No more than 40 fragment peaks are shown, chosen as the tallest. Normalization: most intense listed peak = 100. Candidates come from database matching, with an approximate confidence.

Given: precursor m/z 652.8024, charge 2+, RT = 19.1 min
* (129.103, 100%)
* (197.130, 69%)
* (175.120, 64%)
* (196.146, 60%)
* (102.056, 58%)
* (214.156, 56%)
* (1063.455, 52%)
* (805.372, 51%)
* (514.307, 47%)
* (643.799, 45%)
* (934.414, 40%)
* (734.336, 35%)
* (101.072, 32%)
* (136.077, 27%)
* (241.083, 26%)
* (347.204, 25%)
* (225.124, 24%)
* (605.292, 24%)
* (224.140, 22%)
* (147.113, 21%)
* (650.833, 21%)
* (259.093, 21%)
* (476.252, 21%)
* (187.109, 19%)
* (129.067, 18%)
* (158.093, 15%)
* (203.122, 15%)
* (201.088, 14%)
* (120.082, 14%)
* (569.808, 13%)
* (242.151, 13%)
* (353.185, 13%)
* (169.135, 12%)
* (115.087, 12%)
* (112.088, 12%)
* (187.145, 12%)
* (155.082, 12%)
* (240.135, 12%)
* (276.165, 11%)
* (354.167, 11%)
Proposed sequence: QLEEAEEEATR
Probability correct: 99%
Formula: C52H85N15O24; Monoisotopic mass: 1303.5892 Da; Backbone bonds with an ion: 9 of 10; Source protein: Myosin-10 (MYH10, P35580); Taxon: Homo sapiens; Precursor neutral mass: 1303.590 Da
Peak identities:
- 101.072: a1
- 102.056: immonium E
- 112.088: immonium R-NH3
- 158.093: y1-NH3
- 175.120: y1
- 201.088: internal-EA
- 214.156: a2
- 224.140: b2-H2O
- 225.124: b2-NH3
- 241.083: internal-EE-H2O
- 242.151: b2
- 259.093: internal-EE
- 276.165: y2
- 347.204: y3
- 353.185: b3-H2O
- 354.167: b3-NH3
- 476.252: y4
- 605.292: y5
- 643.799: precursor-H2O++
- 734.336: y6
- 805.372: y7
- 934.414: y8
- 1063.455: y9

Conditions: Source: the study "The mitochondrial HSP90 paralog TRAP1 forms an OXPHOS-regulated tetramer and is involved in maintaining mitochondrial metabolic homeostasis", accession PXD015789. Sample organism: Homo sapiens. Sample details: strain: HEK293T; material: mitochondrial lysate pull-down; treatment: bait: TRAP1 wild type. Peptides were generated by digestion with trypsin. Mass spectrometer Q Exactive, fragmentation HCD.